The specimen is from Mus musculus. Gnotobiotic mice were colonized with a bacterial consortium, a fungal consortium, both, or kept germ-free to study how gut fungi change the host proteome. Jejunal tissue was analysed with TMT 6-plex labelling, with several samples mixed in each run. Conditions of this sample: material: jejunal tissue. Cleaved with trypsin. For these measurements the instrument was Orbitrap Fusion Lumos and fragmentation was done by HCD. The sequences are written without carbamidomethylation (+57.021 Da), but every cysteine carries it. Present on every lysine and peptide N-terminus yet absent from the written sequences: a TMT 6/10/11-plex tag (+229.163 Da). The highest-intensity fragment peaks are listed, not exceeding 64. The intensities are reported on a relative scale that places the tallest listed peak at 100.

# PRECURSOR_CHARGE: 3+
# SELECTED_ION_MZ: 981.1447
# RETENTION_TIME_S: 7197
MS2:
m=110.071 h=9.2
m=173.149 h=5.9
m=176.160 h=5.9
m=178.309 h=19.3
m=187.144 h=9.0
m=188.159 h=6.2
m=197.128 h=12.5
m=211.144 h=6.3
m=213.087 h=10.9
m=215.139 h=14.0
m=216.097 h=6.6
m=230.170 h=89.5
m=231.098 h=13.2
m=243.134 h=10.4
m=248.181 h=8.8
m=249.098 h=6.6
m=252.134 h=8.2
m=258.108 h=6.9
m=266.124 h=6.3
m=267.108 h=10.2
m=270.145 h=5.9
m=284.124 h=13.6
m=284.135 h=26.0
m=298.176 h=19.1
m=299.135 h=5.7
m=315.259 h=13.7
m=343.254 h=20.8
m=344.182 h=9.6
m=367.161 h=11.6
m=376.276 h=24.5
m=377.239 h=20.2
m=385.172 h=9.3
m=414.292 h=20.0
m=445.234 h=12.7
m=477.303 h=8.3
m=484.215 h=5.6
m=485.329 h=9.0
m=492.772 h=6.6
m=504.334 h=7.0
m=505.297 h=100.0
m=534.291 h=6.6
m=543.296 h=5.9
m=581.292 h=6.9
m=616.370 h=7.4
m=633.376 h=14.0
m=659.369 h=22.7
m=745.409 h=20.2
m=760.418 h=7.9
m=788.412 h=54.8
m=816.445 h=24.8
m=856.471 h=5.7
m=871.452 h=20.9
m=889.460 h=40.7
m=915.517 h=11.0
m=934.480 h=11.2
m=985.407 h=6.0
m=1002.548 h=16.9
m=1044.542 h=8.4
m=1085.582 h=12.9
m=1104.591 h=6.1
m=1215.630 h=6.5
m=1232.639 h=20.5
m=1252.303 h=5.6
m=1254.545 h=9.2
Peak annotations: y2 at 284.135 | y4 at 484.215 | b1 at 377.239 | b2 at 505.297 | b4 at 659.369 | b5 at 788.412 | b6 at 889.460 | b7 at 1002.548 | b9 at 1232.639 | y2-H2O at 266.124 | y2-NH3 at 267.108 | b6-H2O at 871.452 | b8-H2O at 1085.582 | a2 at 477.303 | a5 at 760.418 | internal-TPA-H2O at 252.134 | internal-TPA at 270.145 | internal-PGE at 284.124 | internal-ETL at 344.182 | internal-PGET at 385.172 | H immonium at 110.071 | intact tag at 230.170
Leading candidate: FQPGETLTEILETPATNEQEAEHQ (0.90)
Modified residues: only the fixed ones; Formula: C124[13C]4H198N31[15N]O47; Precursor mass error: -2.3 ppm; Cleavages seen: 9 of 23; Taxon: Mus musculus; Measured neutral mass: 2940.412 Da